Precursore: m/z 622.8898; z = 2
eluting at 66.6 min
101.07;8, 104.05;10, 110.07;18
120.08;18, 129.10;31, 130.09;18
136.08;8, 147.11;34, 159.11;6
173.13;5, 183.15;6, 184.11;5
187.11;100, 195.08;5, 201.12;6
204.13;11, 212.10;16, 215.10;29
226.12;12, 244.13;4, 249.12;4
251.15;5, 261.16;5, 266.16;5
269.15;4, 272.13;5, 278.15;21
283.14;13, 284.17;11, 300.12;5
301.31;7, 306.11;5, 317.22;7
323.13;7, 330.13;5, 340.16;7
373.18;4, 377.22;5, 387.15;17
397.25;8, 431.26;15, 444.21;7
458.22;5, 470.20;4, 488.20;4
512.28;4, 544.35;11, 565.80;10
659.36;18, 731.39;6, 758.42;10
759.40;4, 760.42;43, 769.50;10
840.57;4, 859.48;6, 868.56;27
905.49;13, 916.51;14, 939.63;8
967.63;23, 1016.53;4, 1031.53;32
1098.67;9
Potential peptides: {"ITRLITAVVMK": "90%"}
PTMs: none; Molecular formula: C56H105N15O14S; Intensity explained: 25%; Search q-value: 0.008; Protein match: Protein transport protein Sec31A (Sec31a, Q3UPL0); Observed mass: 1243.765 Da; Residues the ladder does not order: I1-A7
Identified fragments:
101.07;8 = none, 104.05;10 = Imm-M, 110.07;18 = none
120.08;18 = none, 129.10;31 = y1-H2O, 130.09;18 = y1-NH3
136.08;8 = none, 147.11;34 = y1, 159.11;6 = none
173.13;5 = none, 183.15;6 = none, 184.11;5 = none
187.11;100 = none, 195.08;5 = none, 201.12;6 = none
204.13;11 = none, 212.10;16 = none, 215.10;29 = none
226.12;12 = none, 244.13;4 = none, 249.12;4 = none
251.15;5 = none, 261.16;5 = none, 266.16;5 = none
269.15;4 = none, 272.13;5 = none, 278.15;21 = y2
283.14;13 = none, 284.17;11 = none, 300.12;5 = none
301.31;7 = none, 306.11;5 = none, 317.22;7 = none
323.13;7 = none, 330.13;5 = none, 340.16;7 = none
373.18;4 = none, 377.22;5 = y3, 387.15;17 = none
397.25;8 = none, 431.26;15 = none, 444.21;7 = none
458.22;5 = none, 470.20;4 = none, 488.20;4 = none
512.28;4 = none, 544.35;11 = none, 565.80;10 = none
659.36;18 = none, 731.39;6 = none, 758.42;10 = none
759.40;4 = none, 760.42;43 = none, 769.50;10 = b7
840.57;4 = a8, 859.48;6 = none, 868.56;27 = b8
905.49;13 = none, 916.51;14 = none, 939.63;8 = a9
967.63;23 = b9, 1016.53;4 = none, 1031.53;32 = none
1098.67;9 = b10

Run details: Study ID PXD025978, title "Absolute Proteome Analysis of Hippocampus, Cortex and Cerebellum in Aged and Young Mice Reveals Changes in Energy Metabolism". The sample material stems from Mus musculus. Conditions of this sample: strain: C57BL/10J; extract: SDS lysate, MED FASP LysC and trypsin digest. Digested with trypsin. Mass spectrometer Q Exactive HF, fragmentation HCD.